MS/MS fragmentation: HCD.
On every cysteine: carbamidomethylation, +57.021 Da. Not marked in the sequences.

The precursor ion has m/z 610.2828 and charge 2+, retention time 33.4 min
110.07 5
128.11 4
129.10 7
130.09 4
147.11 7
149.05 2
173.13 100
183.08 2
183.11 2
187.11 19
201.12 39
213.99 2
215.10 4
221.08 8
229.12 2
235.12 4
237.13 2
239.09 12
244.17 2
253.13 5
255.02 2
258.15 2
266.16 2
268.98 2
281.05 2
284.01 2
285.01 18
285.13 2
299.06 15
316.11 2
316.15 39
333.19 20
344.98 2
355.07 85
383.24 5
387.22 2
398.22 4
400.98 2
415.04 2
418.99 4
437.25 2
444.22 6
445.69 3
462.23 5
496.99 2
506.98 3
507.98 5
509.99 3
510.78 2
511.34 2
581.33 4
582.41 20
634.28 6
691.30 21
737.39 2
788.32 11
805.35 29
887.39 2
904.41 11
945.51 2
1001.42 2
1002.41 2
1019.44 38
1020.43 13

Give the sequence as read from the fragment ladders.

Precursor m/z = 610.2828, charge = 2+, neutral mass = 1218.551 Da.

Series: y; read from: C-terminus; start: water plus a proton (19.018):
y1 147.11: +128.09 = K
y2 333.19: +186.08 = W
y3 462.23: +129.04 = E
y5 634.28: +172.05 = a gap that fits D + G (order open)
y6 691.30: +57.02 = G
y7 805.35: +114.05 = N
y8 904.41: +99.06 = V
y9 1019.44: +115.03 = D
MH+ minus the last y ion: 200.12 = a gap that fits L/I + S, or T + V (order open)

b fragments, read from the N-terminus, starting with one proton (1.007):
b2 201.12: +200.11 = a gap that fits L/I + S, or T + V (order open)
b3 316.15: +115.03 = D

These singly charged ions give only part of the sequence: [200.11]DVNG[172.05]EWK.

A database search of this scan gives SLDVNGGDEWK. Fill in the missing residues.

SL weighs 200.116, for the gap of 200.11.
GD weighs 172.048, for the gap of 172.05.
Peptide mass: 1218.552 Da (calculated).

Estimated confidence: 99%
Assignments:
129.10,y1-H2O
130.09,y1-NH3
147.11,y1
173.13,a2
183.11,b2-H2O
187.11,DV-CO internal
201.12,b2
215.10,DV internal
229.12,LD internal
316.15,b3
333.19,y2
444.22,y3-H2O
462.23,y3
634.28,y5
691.30,y6
788.32,y7-NH3
805.35,y7
904.41,y8
1002.41,y9-NH3
1019.44,y9